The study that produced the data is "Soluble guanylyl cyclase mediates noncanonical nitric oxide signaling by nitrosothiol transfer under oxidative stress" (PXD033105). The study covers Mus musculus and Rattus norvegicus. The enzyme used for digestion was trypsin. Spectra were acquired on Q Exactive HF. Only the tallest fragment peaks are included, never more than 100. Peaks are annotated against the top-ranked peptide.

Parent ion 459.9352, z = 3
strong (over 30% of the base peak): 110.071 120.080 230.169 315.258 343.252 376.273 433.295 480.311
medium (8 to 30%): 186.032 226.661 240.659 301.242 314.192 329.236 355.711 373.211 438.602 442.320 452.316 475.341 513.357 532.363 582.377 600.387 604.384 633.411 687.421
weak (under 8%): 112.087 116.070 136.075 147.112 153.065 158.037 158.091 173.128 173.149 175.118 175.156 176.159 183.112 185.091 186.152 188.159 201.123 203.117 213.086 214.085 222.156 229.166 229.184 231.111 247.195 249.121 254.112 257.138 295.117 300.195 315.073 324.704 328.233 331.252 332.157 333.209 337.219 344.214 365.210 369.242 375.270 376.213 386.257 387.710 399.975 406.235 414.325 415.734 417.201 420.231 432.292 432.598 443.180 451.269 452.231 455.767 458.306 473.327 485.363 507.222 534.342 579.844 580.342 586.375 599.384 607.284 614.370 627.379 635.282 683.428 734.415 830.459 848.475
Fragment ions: y1+ +K[TMT6plex] 376.273 | y2+ +V 475.341 | y3+ +E 604.384 | y4++ +M[Oxidation] 376.213 | b1+ +[TMT6plex]-L 343.252 | b2+ +H 480.311 | b2++ 240.659 | b3+ +F 627.379 | b3++ 314.192 | b4++ +M[Oxidation] 387.710 | b5++ +E 452.231 | y3-H2O+ 586.375 | y4-CH4SO+ 687.421 | y4-CH4SO++ 344.214 | a1+ 315.258 | a2+ 452.316 | a3+ 599.384 | prec-CH4SO+++ 438.602 | immonium H 110.071 | immonium F 120.080 | whole tag 230.169
Matches:
  [TMT6plex]-LHFM[Oxidation]EVK[TMT6plex]: 0.99
Modified residues: a TMT 6/10/11-plex tag on the N-terminus, oxidation on M4 and a TMT 6/10/11-plex tag on K7 | Share of listed intensity explained: 58% | Backbone bonds with an ion: 6 of 6 | Residues whose order the peaks leave open: none